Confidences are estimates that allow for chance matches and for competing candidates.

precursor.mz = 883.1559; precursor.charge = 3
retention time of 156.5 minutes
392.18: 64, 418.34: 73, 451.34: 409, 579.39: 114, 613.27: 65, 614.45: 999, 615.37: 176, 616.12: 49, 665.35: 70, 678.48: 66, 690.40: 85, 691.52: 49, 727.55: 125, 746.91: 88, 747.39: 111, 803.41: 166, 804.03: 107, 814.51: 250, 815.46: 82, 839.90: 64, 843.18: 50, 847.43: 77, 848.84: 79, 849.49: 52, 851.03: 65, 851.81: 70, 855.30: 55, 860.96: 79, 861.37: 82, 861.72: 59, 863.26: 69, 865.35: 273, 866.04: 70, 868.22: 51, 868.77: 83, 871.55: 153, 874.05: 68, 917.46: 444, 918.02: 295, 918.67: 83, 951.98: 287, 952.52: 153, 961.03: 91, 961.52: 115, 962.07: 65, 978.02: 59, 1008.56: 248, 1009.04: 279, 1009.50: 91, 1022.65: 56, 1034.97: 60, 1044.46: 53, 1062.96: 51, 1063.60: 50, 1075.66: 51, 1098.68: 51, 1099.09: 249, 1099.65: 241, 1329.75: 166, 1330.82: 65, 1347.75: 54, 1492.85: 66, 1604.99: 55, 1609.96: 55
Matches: {"[TMTpro]-LFLTNESGYYLDISLYK[TMTpro]": "uncertain", "[TMTpro]-LFITNESGYYLDISLYK[TMTpro]": "uncertain"}
I/L variants: identical fragment masses.
Fragment annotation (best match):
451.34,y1
614.45,y2
727.55,y3
814.51,y4
418.34,b1
678.48,b3
1022.65,b6
1329.75,b9
665.35,b9²⁺
1492.85,b10
746.91,b10²⁺
803.41,b11²⁺
861.37,b12²⁺
917.46,b13²⁺
961.03,b14²⁺
1099.09,b16²⁺
951.98,b14-H2O²⁺
1008.56,b15-H2O²⁺
615.37,y2 iso1
815.46,y4 iso1
1330.82,b9 iso1

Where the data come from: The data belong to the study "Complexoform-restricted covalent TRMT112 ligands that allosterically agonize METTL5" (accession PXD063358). The sample analysed here came from Homo sapiens. The sample: strain: Ramos; material: cells; extract: streptavidin enrichment of probe-labelled proteins (protein-directed ABPP); method: TMT multiplex, MS3, Orbitrap; multiplexed conditions: DMSO or competitors FWG-1A, FWG-1B, FWG-2A, FWG-2B (50 µM, 3 h) followed by alkyne probes FWG-3A, FWG-3B, FWG-4A, FWG-4B (10 µM, 1 h); fraction: 01. The enzyme used for digestion was trypsin. Fragmentation = CID. MS2 resolution: low (0.5 m/z tolerance).